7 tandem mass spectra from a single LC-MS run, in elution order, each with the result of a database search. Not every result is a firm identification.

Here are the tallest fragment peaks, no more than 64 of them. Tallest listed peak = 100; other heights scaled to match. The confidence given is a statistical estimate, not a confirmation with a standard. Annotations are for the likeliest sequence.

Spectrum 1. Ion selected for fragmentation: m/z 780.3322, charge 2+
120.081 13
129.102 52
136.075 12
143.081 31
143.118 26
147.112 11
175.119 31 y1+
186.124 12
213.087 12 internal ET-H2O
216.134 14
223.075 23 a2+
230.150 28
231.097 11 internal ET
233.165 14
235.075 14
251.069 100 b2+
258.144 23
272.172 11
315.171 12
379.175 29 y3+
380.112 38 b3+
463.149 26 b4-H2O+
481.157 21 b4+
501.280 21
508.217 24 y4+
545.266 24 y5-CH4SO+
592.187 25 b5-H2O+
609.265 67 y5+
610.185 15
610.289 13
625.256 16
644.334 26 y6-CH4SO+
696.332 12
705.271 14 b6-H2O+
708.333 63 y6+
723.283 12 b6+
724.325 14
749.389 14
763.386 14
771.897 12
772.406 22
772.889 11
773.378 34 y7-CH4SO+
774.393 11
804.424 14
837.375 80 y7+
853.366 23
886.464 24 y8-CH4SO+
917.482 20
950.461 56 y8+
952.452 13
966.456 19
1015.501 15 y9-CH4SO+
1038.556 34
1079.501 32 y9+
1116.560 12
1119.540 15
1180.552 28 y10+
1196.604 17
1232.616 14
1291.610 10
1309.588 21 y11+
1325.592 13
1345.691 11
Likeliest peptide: SM(diox)ETELEVTEGM(ox)R (85%)
Molecular formula: C60H102N16O28S2 | Mass error: +0.5 ppm | Stretches of unproven order: S1-M2, G11-M12

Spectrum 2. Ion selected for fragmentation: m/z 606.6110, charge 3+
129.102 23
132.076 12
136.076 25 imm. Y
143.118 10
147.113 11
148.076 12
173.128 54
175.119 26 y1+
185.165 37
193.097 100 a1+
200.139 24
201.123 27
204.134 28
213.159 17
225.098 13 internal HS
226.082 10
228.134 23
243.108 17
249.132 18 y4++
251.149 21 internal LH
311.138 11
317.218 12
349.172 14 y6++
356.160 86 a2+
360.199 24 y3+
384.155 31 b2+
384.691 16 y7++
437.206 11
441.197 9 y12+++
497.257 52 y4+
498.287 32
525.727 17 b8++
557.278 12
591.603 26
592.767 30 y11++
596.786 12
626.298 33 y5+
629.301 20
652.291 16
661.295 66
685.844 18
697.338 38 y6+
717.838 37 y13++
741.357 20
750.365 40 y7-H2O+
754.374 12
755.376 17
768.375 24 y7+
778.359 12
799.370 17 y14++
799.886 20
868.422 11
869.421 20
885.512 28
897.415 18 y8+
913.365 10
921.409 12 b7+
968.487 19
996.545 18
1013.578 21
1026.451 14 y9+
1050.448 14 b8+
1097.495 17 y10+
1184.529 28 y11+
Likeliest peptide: (cam)-YYLHSAEEAAEHNAR (80%)

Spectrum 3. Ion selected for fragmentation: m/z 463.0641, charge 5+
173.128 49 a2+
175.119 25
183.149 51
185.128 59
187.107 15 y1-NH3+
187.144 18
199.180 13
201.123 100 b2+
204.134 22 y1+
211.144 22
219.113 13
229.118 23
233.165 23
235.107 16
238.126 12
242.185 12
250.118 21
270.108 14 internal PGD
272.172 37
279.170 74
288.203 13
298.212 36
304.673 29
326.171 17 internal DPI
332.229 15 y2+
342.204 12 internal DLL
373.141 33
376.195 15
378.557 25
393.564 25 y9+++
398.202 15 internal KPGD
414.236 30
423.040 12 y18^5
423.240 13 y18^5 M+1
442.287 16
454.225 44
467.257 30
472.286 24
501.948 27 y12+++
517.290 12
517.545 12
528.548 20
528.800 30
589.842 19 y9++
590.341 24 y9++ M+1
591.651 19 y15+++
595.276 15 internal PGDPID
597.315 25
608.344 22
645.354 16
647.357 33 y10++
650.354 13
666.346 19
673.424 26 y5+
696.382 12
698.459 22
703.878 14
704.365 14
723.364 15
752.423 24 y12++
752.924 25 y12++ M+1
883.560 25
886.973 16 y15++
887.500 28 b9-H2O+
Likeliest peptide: LSPIKPGDPIDYKDVDLLKK(cam) (25%); or LSPIKPGDPIDYKDVDLLK(cam)K (15%)

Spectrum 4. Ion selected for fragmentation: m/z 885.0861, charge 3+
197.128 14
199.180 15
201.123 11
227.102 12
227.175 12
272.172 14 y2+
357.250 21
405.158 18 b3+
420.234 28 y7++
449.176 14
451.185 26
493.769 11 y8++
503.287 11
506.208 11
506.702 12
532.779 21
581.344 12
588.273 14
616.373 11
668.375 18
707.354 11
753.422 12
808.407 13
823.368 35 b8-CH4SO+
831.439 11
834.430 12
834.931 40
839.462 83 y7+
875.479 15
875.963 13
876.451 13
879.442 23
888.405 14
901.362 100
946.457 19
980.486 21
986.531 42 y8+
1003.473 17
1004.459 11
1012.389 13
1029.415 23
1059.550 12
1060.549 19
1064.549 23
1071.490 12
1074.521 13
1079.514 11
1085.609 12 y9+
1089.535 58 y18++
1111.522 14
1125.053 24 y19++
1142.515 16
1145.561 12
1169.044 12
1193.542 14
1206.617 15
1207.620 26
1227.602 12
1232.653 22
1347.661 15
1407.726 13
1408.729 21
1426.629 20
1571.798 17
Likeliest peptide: AWM(ox)APADQPH(cam)ENFVFPEEVLPR (25%); or AWM(ox)APADQPHE(cam)NFVFPEEVLPR (5%); or AWM(ox)APAD(cam)QPHENFVFPEEVLPR (5%)

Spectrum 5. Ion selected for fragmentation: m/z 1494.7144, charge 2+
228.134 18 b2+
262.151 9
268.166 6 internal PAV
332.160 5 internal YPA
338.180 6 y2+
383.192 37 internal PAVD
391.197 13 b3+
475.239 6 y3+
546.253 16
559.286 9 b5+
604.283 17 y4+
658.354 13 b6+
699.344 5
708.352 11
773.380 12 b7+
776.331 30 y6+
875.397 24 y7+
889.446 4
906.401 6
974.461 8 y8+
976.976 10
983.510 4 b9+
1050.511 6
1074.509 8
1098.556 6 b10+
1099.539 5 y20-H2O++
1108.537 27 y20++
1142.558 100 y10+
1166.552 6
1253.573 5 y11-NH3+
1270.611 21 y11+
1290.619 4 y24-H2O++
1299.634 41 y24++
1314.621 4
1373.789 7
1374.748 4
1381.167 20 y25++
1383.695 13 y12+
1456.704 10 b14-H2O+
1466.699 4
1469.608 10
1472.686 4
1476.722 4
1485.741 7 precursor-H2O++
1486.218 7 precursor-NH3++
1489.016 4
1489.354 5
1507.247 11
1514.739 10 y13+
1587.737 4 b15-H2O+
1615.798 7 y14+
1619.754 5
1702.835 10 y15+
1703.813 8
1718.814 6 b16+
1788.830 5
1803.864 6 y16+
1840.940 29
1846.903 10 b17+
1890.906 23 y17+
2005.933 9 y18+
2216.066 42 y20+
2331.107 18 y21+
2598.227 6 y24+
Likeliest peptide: (cam)-GIYPAVDPLDSTSTMLQPAVVGDEHYR (35%)

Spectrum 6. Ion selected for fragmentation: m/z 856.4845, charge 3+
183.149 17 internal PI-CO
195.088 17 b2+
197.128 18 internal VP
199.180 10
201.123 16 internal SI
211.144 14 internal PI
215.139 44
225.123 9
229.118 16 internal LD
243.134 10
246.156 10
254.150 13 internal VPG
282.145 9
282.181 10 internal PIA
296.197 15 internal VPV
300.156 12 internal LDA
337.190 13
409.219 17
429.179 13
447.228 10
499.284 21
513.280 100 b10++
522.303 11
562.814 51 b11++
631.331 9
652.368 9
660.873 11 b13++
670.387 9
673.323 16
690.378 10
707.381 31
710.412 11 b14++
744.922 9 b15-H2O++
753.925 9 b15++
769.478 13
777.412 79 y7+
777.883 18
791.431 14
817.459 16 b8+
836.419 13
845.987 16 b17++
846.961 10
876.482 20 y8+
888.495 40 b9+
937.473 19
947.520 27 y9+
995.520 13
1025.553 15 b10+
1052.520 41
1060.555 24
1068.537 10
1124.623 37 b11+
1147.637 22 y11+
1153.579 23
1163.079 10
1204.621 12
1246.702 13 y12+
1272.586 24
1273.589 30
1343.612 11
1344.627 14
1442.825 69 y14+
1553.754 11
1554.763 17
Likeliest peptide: HGPIALLDAHVPVVSIAVPGTVFEK at M+1 (90%)
Molecular formula: C120H192N30O32 | Stretches of unproven order: H1-G2, P3-D8, P12-V13, P19-K25

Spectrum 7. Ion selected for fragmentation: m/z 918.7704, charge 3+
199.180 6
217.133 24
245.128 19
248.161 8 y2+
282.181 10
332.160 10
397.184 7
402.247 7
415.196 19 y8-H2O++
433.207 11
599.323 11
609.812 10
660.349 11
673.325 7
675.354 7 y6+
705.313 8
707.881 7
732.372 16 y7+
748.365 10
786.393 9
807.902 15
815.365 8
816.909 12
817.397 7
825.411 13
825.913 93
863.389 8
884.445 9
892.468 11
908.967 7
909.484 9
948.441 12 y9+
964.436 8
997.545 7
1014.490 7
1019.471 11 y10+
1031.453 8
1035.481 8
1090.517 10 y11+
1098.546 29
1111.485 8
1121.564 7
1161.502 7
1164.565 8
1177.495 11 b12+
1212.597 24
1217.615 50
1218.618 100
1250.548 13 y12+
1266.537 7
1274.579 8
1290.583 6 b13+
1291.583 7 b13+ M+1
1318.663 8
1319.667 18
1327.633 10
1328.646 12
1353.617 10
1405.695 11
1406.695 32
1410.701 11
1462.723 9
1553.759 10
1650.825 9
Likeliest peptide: NMITGAAQM(ox)DGAILVC(cam)AATDGPMAQTK at M+2 (50%); or NM(ox)ITGAAQMDGAILVC(cam)AATDGPMAQTK at M+2 (40%)

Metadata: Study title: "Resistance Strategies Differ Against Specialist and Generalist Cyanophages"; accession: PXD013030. Recorded for this sample: organism: Synechococcus; treatment: cyanophage infection. The proteins had been digested by trypsin. Mass spectrometer: Q Exactive. Fragmentation method: HCD.